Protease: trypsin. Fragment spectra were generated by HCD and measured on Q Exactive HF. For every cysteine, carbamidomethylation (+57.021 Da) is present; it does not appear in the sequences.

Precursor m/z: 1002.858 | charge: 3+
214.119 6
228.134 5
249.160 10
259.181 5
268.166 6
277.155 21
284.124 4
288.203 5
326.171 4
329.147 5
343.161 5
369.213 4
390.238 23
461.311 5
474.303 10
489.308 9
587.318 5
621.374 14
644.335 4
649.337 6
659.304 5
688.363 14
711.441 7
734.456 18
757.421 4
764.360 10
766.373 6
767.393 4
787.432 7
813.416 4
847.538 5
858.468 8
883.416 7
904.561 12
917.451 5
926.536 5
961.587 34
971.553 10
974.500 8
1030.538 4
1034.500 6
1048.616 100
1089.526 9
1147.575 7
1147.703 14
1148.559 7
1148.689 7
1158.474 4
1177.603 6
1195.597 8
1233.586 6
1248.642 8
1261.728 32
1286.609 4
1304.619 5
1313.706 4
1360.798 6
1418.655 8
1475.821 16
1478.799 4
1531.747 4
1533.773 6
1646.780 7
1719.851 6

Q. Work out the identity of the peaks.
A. 214.119 (int(VN)), 228.134 (int(NI)), 249.160 (a2), 277.155 (b2), 288.203 (y2), 326.171 (int(DPL)), 329.147 (int(DVN)), 343.161 (int(NID)), 390.238 (b3), 461.311 (a4), 474.303 (y4), 489.308 (b4), 621.374 (y5), 649.337 (b5), 734.456 (y6), 764.360 (b6), 847.538 (y7), 904.561 (y8), 961.587 (y9), 974.500 (b8), 1048.616 (y10), 1089.526 (b9), 1233.586 (b11), 1261.728 (y12), 1286.609 (b12-18), 1304.619 (b12), 1360.798 (y13), 1418.655 (b13), 1475.821 (y14), 1531.747 (b14), 1646.780 (b15)

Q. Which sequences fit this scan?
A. YLLVCDPLDGSANIDVNVSGGIIFSVLR [0.99]